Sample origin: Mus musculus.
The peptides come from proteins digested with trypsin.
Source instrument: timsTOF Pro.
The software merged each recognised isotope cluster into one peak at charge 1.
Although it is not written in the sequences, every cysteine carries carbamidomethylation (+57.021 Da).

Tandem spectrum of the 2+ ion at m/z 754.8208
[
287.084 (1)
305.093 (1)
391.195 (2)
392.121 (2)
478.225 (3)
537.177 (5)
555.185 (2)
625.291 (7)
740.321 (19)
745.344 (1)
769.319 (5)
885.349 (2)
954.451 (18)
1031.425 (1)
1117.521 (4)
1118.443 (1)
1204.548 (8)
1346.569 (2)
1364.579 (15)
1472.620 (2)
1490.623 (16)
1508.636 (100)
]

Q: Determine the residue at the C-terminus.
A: R = arginine.

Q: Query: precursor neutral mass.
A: First m/z − 1.00728, then × 2: 1507.627 Da.

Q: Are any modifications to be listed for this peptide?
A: Yes, the peptide is modified: hydroxyisobutyrylation on K6.

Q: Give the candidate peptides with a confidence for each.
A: GSCSYK(+86.04)DFSESR
P(correct): 0.90
Alternatives: none in contention

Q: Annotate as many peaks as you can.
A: 287.084 -> b3-H2O | 305.093 -> b3 | 391.195 -> y3 | 392.121 -> b4 | 478.225 -> y4 | 537.177 -> b5-H2O | 555.185 -> b5 | 625.291 -> y5 | 740.321 -> y6 | 769.319 -> b6 | 954.451 -> y7 | 1031.425 -> b8 | 1117.521 -> y8 | 1118.443 -> b9 | 1204.548 -> y9 | 1346.569 -> y10-H2O | 1364.579 -> y10 | 1508.636 -> precursor